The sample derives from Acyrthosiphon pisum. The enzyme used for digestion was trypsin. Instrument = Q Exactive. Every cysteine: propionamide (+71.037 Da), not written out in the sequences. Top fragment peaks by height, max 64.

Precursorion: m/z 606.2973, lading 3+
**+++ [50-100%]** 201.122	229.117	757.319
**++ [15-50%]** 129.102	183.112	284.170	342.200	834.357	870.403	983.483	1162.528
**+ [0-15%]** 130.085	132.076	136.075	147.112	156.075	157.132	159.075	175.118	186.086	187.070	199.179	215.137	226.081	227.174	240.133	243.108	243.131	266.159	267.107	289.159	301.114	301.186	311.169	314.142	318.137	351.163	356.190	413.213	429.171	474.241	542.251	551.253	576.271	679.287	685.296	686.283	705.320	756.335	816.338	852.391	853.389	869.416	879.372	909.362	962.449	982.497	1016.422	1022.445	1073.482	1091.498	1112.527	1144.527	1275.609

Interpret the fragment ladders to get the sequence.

For precursor m/z 606.2973 and charge 3+: neutral mass 1815.870 Da.

y ions: C-terminus first, starting mass water plus a proton (19.018):
y1 147.112: +128.094 = K
y2 284.170: +137.058 = H
y3 413.213: +129.043 = E
y4 576.271: +163.058 = Y
y5 705.320: +129.049 = E
y6 834.357: +129.037 = E
y7 962.449: +128.092 = K
y8 1091.498: +129.049 = E
y9 1162.528: +71.030 = A
y10 1275.609: +113.081 = L/I
Remaining mass between the last y ion and MH+: 541.27 = a stretch of undetermined residues

The b ladder begins at 1.007 (a proton) and is read from the N-terminus:
b2 229.117: +228.110 = possibly D + L/I, or E + V, or M + P
b? 542.251: +313.134 = a stretch of undetermined residues

Together the steps give <228.110><313.134>LAEKEEYEHK, with each open stretch written as its mass. Each L may be isoleucine.

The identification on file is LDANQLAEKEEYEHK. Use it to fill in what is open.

LD weighs 228.111, for the gap of 228.110.
ANQ weighs 313.139, for the gap of 313.134.
The whole peptide comes to 1815.864 Da, against 1815.870 measured.

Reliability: 99%
Fragment matches: 147.112 -> y1; 284.170 -> y2; 413.213 -> y3; 576.271 -> y4; 705.320 -> y5; 834.357 -> y6; 962.449 -> y7; 1091.498 -> y8; 1162.528 -> y9; 1275.609 -> y10; 852.391 -> y14^2; 229.117 -> b2; 542.251 -> b5; 129.102 -> y1-H2O; 130.085 -> y1-NH3; 266.159 -> y2-H2O; 816.338 -> y6-H2O; 1073.482 -> y8-H2O; 1144.527 -> y9-H2O; 201.122 -> a2; 159.075 -> internal-DA-CO; 186.086 -> internal-AN; 187.070 -> internal-DA; 243.108 -> internal-NQ; 267.107 -> internal-EH; 301.114 -> internal-DAN; 314.142 -> internal-ANQ; 356.190 -> internal-NQL; 429.171 -> internal-DANQ; 136.075 -> Y immonium